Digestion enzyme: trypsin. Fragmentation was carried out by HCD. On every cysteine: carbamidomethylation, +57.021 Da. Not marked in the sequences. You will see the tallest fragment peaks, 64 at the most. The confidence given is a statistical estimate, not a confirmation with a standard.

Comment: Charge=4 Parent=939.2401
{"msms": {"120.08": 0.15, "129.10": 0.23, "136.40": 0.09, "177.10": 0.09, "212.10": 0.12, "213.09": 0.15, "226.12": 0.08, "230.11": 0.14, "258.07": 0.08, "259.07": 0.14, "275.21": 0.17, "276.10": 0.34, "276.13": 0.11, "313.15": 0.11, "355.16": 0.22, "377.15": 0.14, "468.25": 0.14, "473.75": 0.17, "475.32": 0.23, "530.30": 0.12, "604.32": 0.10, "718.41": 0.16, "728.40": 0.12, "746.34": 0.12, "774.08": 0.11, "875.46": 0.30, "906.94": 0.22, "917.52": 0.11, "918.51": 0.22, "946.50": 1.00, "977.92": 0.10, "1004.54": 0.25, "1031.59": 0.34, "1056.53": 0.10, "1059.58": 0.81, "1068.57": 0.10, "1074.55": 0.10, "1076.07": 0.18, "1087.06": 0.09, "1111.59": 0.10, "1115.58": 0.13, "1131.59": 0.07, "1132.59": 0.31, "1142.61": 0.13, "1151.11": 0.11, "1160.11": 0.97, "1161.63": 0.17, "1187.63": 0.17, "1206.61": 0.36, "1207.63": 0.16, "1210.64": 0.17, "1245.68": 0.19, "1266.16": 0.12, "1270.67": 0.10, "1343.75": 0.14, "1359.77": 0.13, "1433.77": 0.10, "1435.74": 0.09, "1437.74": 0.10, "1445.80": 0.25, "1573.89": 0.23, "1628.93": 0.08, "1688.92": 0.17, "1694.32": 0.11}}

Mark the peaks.
275.21 [y2] | 475.32 [y4] | 718.41 [y6] | 917.52 [y8] | 1004.54 [y9] | 1132.59 [y10] | 1245.68 [y11] | 1445.80 [y13] | 1573.89 [y14] | 1688.92 [y15] | 1076.07 [y19^2] | 1111.59 [y20^2] | 1160.11 [y21^2] | 1210.64 [y22^2] | 728.40 [b6] | 875.46 [b7] | 946.50 [b8] | 473.75 [b8^2] | 1059.58 [b9] | 530.30 [b9^2] | 1206.61 [b10] | 1435.74 [b12] | 129.10 [y1-H2O] | 1115.58 [y10-NH3] | 1151.11 [y21-H2O^2] | 1266.16 [y23-NH3^2] | 918.51 [a8] | 1031.59 [a9] | 212.10 [int. QT-H2O] | 226.12 [int. PAG] | 230.11 [int. QT] | 276.10 [int. M(ox)Q] | 355.16 [int. PAGE] | 377.15 [int. M(ox)QT] | 468.25 [int. PAGEL] | 120.08 [immonium F]

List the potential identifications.
LVTREEFAIM(ox)QTPAGELYDKSIIQSAQQDSIKK
Est. probability: 0.99

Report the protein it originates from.
Stalled ribosome sensor GCN1 (GCN1, Q92616), residues 757 to 789.